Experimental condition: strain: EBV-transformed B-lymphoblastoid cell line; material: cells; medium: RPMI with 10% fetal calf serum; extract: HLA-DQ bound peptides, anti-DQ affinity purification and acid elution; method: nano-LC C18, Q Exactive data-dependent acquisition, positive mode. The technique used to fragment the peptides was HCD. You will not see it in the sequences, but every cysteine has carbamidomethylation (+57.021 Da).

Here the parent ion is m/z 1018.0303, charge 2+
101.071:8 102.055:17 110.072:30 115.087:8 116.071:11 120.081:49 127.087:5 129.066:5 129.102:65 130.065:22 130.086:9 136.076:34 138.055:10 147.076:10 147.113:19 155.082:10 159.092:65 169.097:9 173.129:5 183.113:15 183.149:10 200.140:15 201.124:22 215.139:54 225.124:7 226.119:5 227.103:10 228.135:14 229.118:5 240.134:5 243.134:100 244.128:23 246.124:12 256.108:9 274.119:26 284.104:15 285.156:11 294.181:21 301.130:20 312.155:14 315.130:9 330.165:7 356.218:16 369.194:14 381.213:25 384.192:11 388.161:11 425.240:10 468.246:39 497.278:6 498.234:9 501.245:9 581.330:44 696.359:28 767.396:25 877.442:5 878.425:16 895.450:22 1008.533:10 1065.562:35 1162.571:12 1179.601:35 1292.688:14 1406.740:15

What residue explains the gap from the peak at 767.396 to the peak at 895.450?
The spacing comes out at 128.054. That corresponds to glutamine (Q), residue mass 128.059.

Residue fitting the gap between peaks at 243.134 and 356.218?
The match is leucine or isoleucine (L/I): gap 113.084, residue mass 113.084.

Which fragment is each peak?
147.11 → y1 +K
294.18 → y2 +F
381.21 → y3 +S
468.25 → y4 +S
581.33 → y5 +L
696.36 → y6 +D
767.40 → y7 +A
895.45 → y8 +Q
1008.53 → y9 +L
1065.56 → y10 +G
1179.60 → y11 +N
1292.69 → y12 +L
1406.74 → y13 +N
243.13 → b2 +LE
356.22 → b3 +L
129.10 → y1-H2O
130.09 → y1-NH3
877.44 → y8-H2O
878.43 → y8-NH3
1162.57 → y11-NH3
225.12 → b2-H2O
425.24 → b4-H2O
215.14 → a2
173.13 → int. LS-CO
183.11 → int. LS-H2O
200.14 → int. NL-CO
201.12 → int. LS
228.14 → int. NL
229.12 → int. DL
246.12 → int. SW-CO
256.11 → int. SW-H2O
274.12 → int. SW
285.16 → int. LNG
301.13 → int. WN
312.16 → int. ELS-H2O
315.13 → int. QAD
330.17 → int. ELS
388.16 → int. SWN
501.25 → int. LSWN
101.07 → Q immonium
102.06 → E immonium
120.08 → F immonium
159.09 → W immonium

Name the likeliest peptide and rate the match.
LELSWNLNGLQADLSSFK
P(correct): 0.99

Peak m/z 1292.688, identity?
The peak at m/z 1292.688 is assigned to y12, which represents the last 12 residues (LNGLQADLSSFK), charge 1+.

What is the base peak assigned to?
For m/z 243.134, the assignment is b2: the first 2 residues (LE), charge 1+.